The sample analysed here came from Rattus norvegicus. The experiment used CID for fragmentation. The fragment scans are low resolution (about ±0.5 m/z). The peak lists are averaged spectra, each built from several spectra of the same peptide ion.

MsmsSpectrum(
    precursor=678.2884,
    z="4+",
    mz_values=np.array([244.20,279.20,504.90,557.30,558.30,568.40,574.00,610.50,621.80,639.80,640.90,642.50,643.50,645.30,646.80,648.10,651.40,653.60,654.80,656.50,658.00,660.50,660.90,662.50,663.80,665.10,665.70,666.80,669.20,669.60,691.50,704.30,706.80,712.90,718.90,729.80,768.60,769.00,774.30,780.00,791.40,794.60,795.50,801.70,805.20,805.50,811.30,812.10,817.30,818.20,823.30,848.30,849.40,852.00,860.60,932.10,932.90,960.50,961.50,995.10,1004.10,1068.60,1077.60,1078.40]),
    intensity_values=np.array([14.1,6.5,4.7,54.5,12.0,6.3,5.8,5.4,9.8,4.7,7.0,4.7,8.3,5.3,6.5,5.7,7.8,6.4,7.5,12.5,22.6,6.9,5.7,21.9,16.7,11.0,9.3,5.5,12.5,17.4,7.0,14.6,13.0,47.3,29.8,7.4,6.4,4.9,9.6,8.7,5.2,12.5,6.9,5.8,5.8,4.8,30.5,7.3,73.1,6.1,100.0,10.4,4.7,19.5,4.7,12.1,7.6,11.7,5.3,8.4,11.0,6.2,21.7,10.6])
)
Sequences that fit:
* YKDSAQKDDM[Oxidation]IFEDC[Carbamidomethyl]GSM[Oxidation]PSEPK, 0.99
Molecular formula: C112H172N28O44S3
Monoisotopic mass: 2709.1244 Da
Cleavages seen: 9 of 22
Organism: Rattus norvegicus
Residues whose order the peaks leave open: Y1-I11, P19-E21, P22-K23
Explained peaks:
m/z 244.20: y2 +PK
m/z 557.30: y5 +PSE
m/z 279.20: y5²⁺
m/z 704.30: y6 +M[Oxidation]
m/z 791.40: y7 +S
m/z 848.30: y8 +G
m/z 504.90: y9²⁺ +C[Carbamidomethyl]
m/z 656.50: b11²⁺
m/z 729.80: b12²⁺ +F
m/z 794.60: b13²⁺ +E
m/z 852.00: b14²⁺ +D
m/z 932.10: b15²⁺ +C[Carbamidomethyl]
m/z 621.80: b15³⁺
m/z 960.50: b16²⁺ +G
m/z 1004.10: b17²⁺ +S
m/z 1077.60: b18²⁺ +M[Oxidation]
m/z 718.90: b18³⁺
m/z 823.30: b21³⁺ +PSE
m/z 995.10: b17-H2O²⁺
m/z 774.30: y7-NH3 or b20-H2O³⁺
m/z 558.30: y5 13C
m/z 849.40: y8 13C